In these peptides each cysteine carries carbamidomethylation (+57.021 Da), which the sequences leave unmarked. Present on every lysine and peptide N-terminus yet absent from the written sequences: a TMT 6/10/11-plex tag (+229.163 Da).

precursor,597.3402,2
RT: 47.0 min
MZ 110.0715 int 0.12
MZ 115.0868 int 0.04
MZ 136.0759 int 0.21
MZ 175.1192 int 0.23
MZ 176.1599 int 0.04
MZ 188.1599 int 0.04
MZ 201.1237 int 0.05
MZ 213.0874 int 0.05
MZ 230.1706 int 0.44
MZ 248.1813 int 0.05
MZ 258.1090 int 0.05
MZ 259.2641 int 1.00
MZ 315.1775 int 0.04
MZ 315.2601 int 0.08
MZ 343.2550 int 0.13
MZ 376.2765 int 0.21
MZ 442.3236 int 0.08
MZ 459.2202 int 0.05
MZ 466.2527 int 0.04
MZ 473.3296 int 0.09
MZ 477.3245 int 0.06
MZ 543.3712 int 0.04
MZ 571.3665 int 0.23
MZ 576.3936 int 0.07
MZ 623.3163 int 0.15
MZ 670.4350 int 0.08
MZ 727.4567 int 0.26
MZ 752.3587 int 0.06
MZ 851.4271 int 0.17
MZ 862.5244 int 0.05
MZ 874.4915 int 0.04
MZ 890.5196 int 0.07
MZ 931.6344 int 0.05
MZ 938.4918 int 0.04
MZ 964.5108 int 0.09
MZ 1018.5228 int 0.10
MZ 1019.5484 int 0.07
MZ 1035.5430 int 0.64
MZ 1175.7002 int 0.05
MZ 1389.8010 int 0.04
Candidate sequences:
  LVEVGYER - 99%
Modified residues: only the fixed ones
Monoisotopic mass: 1192.6655 Da
Precursor mass error: +0.3 ppm
Explained intensity: 42%
Backbone bonds with an ion: 7 of 7
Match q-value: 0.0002
Source protein: Transcription-repair-coupling factor (mfd, P37474)
Taxon: Bacillus subtilis
Precursor neutral mass: 1192.666 Da
Ion assignments: 136.0759: Y immonium, 175.1192: y1, 230.1706: tag ion, 315.2601: a1, 343.2550: b1, 442.3236: b2, 543.3712: a3, 571.3665: b3, 623.3163: y5, 670.4350: b4, 727.4567: b5, 752.3587: y6, 851.4271: y7, 862.5244: a6, 890.5196: b6

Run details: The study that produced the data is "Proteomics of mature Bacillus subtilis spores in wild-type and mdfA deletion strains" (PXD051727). Sampled organism(s): Bacillus subtilis PY79. The sample: strain: PY79; material: mature spores; extract: high pH reversed-phase peptide fraction; fraction: 2. The sample was digested using trypsin. Run on Orbitrap Fusion.